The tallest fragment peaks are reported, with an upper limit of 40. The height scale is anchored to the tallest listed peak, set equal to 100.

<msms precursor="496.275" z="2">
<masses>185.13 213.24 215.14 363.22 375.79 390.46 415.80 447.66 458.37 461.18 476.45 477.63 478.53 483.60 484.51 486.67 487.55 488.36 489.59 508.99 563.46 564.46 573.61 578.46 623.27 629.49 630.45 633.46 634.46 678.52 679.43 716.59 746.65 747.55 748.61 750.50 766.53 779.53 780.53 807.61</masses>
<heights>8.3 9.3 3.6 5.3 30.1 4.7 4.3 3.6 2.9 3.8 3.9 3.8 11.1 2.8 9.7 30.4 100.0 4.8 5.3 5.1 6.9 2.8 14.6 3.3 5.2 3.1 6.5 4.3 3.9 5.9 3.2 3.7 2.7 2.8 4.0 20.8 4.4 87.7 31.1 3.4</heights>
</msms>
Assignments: 363.22 y3 +STR; 476.45 y4 +I; 563.46 y5 +S; 678.52 y6 +D; 779.53 y7 +T; 390.46 y7++; 213.24 b2 +LV; 629.49 b6; 716.59 b7 +S; 458.37 y4-H2O; 487.55 precursor-H2O++; 564.46 y5 13C; 679.43 y6 13C; 780.53 y7 13C
Top hit: LVTDSISTR, probability 99%
Modified residues: none; Theoretical neutral mass: 990.5346 Da; Share of listed intensity explained: 57%; Backbone bonds with an ion: 6 of 8; Measured neutral mass: 990.535 Da; Order not fixed by the main ion series: L1-V2, T8-R9

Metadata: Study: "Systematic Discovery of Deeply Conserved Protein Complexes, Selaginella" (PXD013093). Sample: Selaginella moellendorffii. Cleavage enzyme: trypsin. Data acquired on Orbitrap Fusion Lumos. MS2 resolution: low (0.5 m/z tolerance).